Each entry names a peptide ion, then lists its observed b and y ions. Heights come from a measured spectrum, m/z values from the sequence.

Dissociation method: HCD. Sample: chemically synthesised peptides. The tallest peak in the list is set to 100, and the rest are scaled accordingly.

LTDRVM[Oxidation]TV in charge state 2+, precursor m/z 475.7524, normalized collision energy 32
	118.086;16 "y1"
	215.139;23 "b2"
	219.134;34 "y2"
	293.171;4 "b5^2"
	366.169;4 "y3"
	366.689;11 "b6^2"
	417.213;5 "b7^2"
	486.267;21 "b4"
	585.336;24 "b5"
	621.339;9 "y5"
	732.371;43 "b6"
	736.366;71 "y6"
	833.419;15 "b7"
	837.413;100 "y7"

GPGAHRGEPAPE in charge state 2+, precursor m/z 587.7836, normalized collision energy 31
	155.081;2 "b2"
	212.103;2 "b3"
	245.113;100 "y2"
	283.140;3 "b4"
	316.150;2 "y3"
	381.686;10 "b8^2"
	413.203;4 "y4"
	420.199;2 "b5"
	430.212;8 "b9^2"
	446.717;1 "y8^2"
	465.731;25 "b10^2"
	514.257;6 "b11^2"
	559.273;4 "y11^2"
	576.300;2 "b6"
	755.368;3 "y7"
	762.364;17 "b8"
	859.417;2 "b9"
	892.427;7 "y8"
	930.454;61 "b10"
	1020.486;6 "y10"

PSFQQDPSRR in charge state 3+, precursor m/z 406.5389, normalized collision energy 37
	175.119;38 "y1"
	185.092;9 "b2"
	209.630;1 "y3^2"
	258.156;100 "y4^2"
	331.220;1 "y2"
	332.160;2 "b3"
	379.699;3 "y6^2"
	418.252;4 "y3"
	443.728;4 "y7^2"
	515.305;29 "y4"
	517.262;7 "y8^2"
	560.778;16 "y9^2"
	630.332;2 "y5"
	758.390;1 "y6"

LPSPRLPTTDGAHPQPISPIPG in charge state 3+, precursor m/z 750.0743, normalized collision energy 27
	173.092;100 "y2"
	298.176;1 "b3"
	672.357;2 "b13^2"
	784.913;15 "b15^2"
	889.981;11 "b17^2"
	933.497;16 "b18^2"
	982.023;5 "b19^2"
	1038.565;95 "b20^2"
	1078.589;4 "b10"
	1206.648;1 "b12"
	1343.707;7 "b13"
	1568.818;2 "b15"

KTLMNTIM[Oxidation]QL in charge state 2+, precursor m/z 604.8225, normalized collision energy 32
	132.102;21 "y1"
	230.150;7 "b2"
	260.160;40 "y2"
	343.234;16 "b3"
	345.186;10 "b6^2"
	401.728;9 "b7^2"
	407.196;55 "y3"
	474.274;49 "b4"
	475.246;8 "b8^2"
	588.317;19 "b5"
	689.365;67 "b6"
	802.449;100 "b7"
	949.485;44 "b8"
	1077.543;15 "b9"

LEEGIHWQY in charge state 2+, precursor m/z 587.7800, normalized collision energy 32
	182.081;73 "y1"
	243.134;100 "b2"
	496.219;12 "y3"
	633.278;39 "y4"
	679.341;13 "b6"
	803.383;31 "y6"
	865.420;14 "b7"
	932.426;64 "y7"
	993.479;12 "b8"
	1061.469;41 "y8"